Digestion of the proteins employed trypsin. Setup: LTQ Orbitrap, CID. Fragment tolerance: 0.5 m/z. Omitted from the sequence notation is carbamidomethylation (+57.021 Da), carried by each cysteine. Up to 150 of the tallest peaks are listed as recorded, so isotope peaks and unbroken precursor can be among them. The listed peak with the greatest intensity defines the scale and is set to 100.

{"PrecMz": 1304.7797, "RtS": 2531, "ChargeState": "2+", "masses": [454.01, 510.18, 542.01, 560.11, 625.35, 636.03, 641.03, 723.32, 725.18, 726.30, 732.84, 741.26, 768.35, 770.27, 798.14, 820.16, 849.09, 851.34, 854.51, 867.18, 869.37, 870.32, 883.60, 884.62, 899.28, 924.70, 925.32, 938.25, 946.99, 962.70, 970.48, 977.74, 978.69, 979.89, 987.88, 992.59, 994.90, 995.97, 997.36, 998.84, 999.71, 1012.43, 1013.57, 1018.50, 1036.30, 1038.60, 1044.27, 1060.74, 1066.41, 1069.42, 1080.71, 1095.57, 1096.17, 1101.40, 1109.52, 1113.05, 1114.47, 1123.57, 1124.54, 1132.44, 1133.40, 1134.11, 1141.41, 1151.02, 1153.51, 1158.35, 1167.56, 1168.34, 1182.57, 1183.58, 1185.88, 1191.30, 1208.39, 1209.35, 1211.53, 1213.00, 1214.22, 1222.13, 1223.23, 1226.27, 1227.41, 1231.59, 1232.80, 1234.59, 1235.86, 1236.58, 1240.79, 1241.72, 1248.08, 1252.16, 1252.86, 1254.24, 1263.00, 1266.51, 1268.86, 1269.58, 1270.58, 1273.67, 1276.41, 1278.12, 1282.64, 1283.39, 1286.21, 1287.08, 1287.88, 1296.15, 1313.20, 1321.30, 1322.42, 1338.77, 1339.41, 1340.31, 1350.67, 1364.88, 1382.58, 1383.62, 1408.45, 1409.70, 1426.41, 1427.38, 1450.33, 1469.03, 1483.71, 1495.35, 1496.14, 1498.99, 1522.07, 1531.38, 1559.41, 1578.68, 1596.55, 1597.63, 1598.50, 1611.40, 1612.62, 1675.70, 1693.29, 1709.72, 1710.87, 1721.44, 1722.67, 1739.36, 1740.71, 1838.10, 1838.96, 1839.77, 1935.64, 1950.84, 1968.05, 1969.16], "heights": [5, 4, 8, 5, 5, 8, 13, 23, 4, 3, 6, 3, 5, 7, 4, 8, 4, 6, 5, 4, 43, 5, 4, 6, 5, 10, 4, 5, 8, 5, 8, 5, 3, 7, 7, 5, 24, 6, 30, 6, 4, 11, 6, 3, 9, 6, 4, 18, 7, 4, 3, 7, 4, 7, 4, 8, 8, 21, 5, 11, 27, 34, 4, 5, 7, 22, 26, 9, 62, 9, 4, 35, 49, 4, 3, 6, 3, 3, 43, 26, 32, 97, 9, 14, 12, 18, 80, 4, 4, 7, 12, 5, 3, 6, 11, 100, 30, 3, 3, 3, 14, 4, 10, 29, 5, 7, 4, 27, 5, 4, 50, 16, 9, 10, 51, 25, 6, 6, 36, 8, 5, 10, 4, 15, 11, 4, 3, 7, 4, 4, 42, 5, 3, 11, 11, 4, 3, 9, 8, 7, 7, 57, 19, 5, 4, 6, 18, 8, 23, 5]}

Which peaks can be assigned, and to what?
m/z 560.11: y5
m/z 869.37: y8 +PVI
m/z 997.36: y9 +K
m/z 1182.57: y11 +GQ
m/z 1269.58: y12 +S
m/z 1382.58: y13 +I
m/z 1596.55: y15 +TL
m/z 1709.72: y16 +L
m/z 1968.05: y18 +EE
m/z 1134.11: y21(2+) +KAV
m/z 1191.30: y22(2+) +D
m/z 542.01: b5
m/z 641.03: b6 +V
m/z 770.27: b7 +E
m/z 899.28: b8 +E
m/z 1012.43: b9 +L
m/z 1226.27: b11 +TL
m/z 1339.41: b12 +I
m/z 1426.41: b13 +S
m/z 1483.71: b14 +G
m/z 1611.40: b15 +Q
m/z 1935.64: b18 +KPV
m/z 1167.56: b22(2+)
m/z 1231.59: b23(2+) +K
m/z 851.34: y8-H2O
m/z 1578.68: y15-H2O
m/z 1950.84: y18-NH3
m/z 454.01: b4-NH3
m/z 1096.17: b10-NH3
m/z 1208.39: b11-H2O
m/z 1408.45: b13-H2O
m/z 870.32: y8 iso1
m/z 1013.57: b9 iso1
m/z 1183.58: y11 iso1
m/z 1270.58: y12 iso1
m/z 1340.31: b12 iso1
m/z 1383.62: y13 iso1
m/z 1427.38: b13 iso1
m/z 1597.63: y15 iso1
m/z 1710.87: y16 iso1
m/z 1969.16: y18 iso1

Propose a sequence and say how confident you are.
{"NLDKAVEELTLISGQKPVITLAKK": "firm, 99%"}